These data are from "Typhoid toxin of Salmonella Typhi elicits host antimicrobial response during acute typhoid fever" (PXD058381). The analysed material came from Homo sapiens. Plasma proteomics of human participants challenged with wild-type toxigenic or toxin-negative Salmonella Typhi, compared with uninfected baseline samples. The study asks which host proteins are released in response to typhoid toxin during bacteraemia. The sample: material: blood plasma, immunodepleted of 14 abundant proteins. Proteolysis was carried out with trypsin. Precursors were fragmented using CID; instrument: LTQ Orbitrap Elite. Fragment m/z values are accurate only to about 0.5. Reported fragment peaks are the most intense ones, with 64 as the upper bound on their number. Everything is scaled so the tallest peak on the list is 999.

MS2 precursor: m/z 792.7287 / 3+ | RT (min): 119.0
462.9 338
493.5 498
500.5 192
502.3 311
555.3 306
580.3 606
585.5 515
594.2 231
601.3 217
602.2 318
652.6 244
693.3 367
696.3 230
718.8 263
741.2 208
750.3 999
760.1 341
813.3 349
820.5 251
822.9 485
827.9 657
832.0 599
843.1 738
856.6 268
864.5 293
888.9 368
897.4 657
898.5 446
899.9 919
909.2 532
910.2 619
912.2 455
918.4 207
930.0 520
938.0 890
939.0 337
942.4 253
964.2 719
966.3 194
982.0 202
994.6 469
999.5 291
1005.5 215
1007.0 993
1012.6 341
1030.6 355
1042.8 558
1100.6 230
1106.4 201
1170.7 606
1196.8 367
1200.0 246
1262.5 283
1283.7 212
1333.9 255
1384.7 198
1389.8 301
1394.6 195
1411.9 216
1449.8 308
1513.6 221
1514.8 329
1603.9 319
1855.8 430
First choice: [Formyl]-C[Carbamidomethyl]SLLVLENELNAELGLSGASMK
Assignment confidence: 0.85
Other possibilities: something unlisted, probability 0.15
Matched intensity: 29% | Bond coverage: 11 of 21 | Protein's organism: Homo sapiens | Neutral mass: 2375.164 Da | Residues whose order the peaks leave open: C1-L3, E7-A12, G18-A19, S20-K22
Matched peaks: 493.5 y5, 580.3 y6, 693.3 y7, 750.3 y8, 832.0 y16++, 888.9 y17++, 938.0 y18++, 994.6 y19++, 502.3 b4, 601.3 b5, 1384.7 b12, 1513.6 b13, 942.4 b17++, 1007.0 b19++, 696.3 b6-H2O, 1106.4 b21-H2O++